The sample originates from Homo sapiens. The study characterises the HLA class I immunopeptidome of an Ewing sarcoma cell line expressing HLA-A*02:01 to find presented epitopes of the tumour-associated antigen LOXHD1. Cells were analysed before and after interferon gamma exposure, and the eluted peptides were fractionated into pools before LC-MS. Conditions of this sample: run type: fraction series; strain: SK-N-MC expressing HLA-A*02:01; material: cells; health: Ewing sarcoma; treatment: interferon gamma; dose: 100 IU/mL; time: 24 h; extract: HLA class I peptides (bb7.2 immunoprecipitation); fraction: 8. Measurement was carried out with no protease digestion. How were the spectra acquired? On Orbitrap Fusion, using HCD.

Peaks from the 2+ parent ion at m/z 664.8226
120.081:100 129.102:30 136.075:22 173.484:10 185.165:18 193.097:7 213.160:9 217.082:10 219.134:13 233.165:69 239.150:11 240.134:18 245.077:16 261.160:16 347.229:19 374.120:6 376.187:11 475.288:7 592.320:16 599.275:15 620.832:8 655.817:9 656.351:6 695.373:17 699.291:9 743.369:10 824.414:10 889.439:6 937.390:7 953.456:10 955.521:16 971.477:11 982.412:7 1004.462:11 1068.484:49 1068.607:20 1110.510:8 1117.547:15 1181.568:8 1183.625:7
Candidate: FLDEEGYQKSL, confident
PTMs: none; Theoretical neutral mass: 1327.6296 Da; Intensity explained: 63%; Bond coverage: 9 of 10; Source protein: A-kinase anchor protein 11 (AKAP11, Q9UKA4); Protein positions: 319-329; Organism: Homo sapiens; Residues the ladder does not order: G6-Y7
Fragment annotation: 120.081 is imm F; 136.075 is imm Y; 217.082 is internal DE-CO; 219.134 is y2; 233.165 is a2; 245.077 is internal DE; 261.160 is b2; 347.229 is y3; 374.120 is internal DEE; 376.187 is b3; 475.288 is y4; 599.275 is b10^2; 655.817 is parent-H2O^2; 695.373 is y6; 824.414 is y7; 953.456 is y8; 982.412 is b8; 1068.484 is y9; 1110.510 is b9; 1181.568 is y10